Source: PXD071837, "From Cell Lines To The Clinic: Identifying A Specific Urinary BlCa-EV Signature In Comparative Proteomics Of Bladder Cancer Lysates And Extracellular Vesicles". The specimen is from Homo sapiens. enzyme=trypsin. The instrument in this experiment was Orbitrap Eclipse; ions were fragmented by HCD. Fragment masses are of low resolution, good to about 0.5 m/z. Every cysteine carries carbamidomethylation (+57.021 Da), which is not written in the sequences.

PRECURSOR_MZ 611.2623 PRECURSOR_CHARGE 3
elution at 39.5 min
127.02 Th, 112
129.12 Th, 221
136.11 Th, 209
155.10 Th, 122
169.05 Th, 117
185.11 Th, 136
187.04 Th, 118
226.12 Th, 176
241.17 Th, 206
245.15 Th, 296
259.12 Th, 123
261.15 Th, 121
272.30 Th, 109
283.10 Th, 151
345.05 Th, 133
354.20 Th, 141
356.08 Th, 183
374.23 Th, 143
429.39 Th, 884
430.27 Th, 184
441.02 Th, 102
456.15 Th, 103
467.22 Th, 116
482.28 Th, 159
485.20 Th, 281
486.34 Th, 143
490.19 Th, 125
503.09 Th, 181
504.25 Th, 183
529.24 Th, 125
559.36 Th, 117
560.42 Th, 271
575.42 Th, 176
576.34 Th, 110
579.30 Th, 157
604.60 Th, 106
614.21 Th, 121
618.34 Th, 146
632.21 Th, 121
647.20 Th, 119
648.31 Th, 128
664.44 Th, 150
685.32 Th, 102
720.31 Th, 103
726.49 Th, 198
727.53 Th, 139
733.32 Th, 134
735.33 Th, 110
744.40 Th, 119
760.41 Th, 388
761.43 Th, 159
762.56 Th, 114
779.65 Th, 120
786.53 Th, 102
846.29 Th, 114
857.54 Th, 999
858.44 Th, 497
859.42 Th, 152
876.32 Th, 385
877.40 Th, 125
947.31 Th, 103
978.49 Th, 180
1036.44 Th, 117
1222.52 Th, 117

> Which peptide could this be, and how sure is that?
EEDEEEDVPGQAKDEL, confident

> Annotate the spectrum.
b2-H2O: 241.17
b2: 259.12
y2: 261.15
b3-H2O: 356.08
b3: 374.23
y8^2: 429.39
b4-H2O: 485.20
b4: 503.09
y4: 504.25
y5: 575.42
b5-H2O: 614.21
b5: 632.21
y6-H2O: 685.32
a6: 733.32
y7: 760.41
b14^2: 786.53
y8: 857.54
y8 isotope: 858.44
b7: 876.32
b7 isotope: 877.40

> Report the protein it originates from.
Calreticulin (CALR, P27797), residues 402 to 417.

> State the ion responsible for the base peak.
mz=857.54; ion=y8; description=the last 8 residues (PGQAKDEL), charge 1+

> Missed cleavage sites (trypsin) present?
Yes; the enzyme missed 1, after K13.

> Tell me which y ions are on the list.
y2, y4, y5, y7 and y8.